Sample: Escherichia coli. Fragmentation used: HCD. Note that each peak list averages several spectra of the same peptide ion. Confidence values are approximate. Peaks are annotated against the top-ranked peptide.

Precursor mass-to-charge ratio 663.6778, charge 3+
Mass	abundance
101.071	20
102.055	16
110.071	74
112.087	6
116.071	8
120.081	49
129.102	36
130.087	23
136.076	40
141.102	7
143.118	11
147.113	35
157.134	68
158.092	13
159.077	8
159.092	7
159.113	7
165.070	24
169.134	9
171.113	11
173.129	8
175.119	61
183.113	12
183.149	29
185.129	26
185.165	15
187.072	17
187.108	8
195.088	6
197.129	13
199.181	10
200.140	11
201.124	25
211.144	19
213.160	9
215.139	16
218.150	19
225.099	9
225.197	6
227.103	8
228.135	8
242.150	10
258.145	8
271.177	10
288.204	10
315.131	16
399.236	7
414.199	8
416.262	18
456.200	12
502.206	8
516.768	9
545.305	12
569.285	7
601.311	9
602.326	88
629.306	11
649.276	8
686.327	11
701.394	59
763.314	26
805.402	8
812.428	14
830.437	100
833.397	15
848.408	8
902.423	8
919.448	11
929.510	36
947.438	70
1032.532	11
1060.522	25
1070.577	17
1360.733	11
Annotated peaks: [(175.12, "y1"), (288.20, "y2"), (416.26, "y3"), (545.31, "y4"), (602.33, "y5"), (701.39, "y6"), (830.44, "y7"), (929.51, "y8"), (1360.73, "y12"), (185.13, "b2"), (242.15, "b3"), (629.31, "b6"), (686.33, "b7"), (833.40, "b8"), (947.44, "b9"), (1060.52, "b10"), (158.09, "y1-17"), (271.18, "y2-17"), (399.24, "y3-17"), (812.43, "y7-18"), (157.13, "a2"), (601.31, "a6"), (805.40, "a8"), (919.45, "a9"), (1032.53, "a10"), (143.12, "internal LG-28"), (159.08, "internal GE-28"), (171.11, "internal LG"), (185.17, "internal IV-28"), (187.07, "internal GE"), (195.09, "internal HG"), (200.14, "internal NI-28"), (213.16, "internal IV"), (225.10, "internal SH"), (228.14, "internal NI"), (315.13, "internal GEQ"), (414.20, "internal VGEQ"), (456.20, "internal HGFN"), (101.07, "immonium Q"), (102.06, "immonium E"), (110.07, "immonium H"), (112.09, "immonium R-17"), (120.08, "immonium F"), (136.08, "immonium Y")]
First choice: ALGYSHGFNIVEVGEQIR - near certain, 99%
Modifications: none | Formula: C89H137N25O27 | Organism: Escherichia coli | Order taken from the database: A1-L2, Y4-H6